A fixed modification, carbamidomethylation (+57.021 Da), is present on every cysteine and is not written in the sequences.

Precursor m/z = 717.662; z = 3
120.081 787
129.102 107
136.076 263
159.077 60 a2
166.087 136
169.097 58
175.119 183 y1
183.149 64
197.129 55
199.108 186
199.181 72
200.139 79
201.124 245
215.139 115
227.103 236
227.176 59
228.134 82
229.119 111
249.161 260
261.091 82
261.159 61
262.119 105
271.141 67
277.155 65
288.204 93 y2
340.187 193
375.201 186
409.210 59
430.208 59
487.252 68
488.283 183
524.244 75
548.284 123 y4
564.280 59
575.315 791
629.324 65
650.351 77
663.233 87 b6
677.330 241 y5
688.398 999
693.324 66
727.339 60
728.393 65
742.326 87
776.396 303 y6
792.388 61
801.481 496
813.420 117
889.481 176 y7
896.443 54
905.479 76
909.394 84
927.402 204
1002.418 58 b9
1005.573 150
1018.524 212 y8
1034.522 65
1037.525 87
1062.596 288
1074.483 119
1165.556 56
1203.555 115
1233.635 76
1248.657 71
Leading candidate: ADM[+15.9949]VDDPELMELVEMEIR [65%]; ADMVDDPELM[+15.9949]ELVEMEIR [35%]
Precursor neutral mass: 2149.964 Da

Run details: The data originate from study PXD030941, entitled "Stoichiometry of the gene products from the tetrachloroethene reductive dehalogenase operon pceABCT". Proteolysis: trypsin. Instrument | Orbitrap Exploris 480.